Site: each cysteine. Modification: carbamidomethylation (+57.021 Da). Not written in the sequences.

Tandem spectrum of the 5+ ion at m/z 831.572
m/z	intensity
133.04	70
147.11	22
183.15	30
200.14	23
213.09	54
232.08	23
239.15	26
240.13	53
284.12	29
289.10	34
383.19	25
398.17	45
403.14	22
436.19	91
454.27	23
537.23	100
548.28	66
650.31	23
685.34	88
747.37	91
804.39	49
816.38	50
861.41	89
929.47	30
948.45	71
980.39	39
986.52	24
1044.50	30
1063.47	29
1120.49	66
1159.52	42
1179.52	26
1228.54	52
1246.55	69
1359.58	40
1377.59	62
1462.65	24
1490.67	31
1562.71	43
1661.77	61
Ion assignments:
y1	147.11
y3	436.19
y4	537.23
y5	650.31
y6	747.37
y7	804.39
y8	861.41
y9	948.45
y10	1063.47
y11	1120.49
b4	548.28
b5	685.34
b6	816.38
b7	929.47
b8	1044.50
b9	1159.52
b10	1246.55
b11	1377.59
b12	1490.67
y22-H2O^2	1179.52
b10-H2O	1228.54
b11-H2O	1359.58
CA internal	232.08
CQ internal	289.10
PGQD internal	398.17
CAGN internal	403.14
immonium C(cam)	133.04
Best candidate: RLYDHMIDDSMICAGNLQKPGQDSCQGDSGGPLTCEK (prob. 99%)
Calculated mass: 4152.8068 Da | Intensity explained: 76% | Backbone bonds with an ion: 19 of 36 | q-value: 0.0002 | Source protein: Factor VII-activating protease (HABP2, A0A5F5PJC3) | Species: Equus caballus | Neutral mass: 4152.824 Da | Residues the ladder does not order: R1-D4, C13-Q26, C35-E36

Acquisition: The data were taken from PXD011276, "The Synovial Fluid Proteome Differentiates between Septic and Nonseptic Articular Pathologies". This sample is of Equus caballus origin. Conditions of this sample: material: synovial fluid; health: osteoarthritis; extract: ProteoMiner low-abundance protein enrichment, on-bead tryptic digest. The peptides result from digestion with trypsin. The experiment used Q Exactive as its mass spectrometer.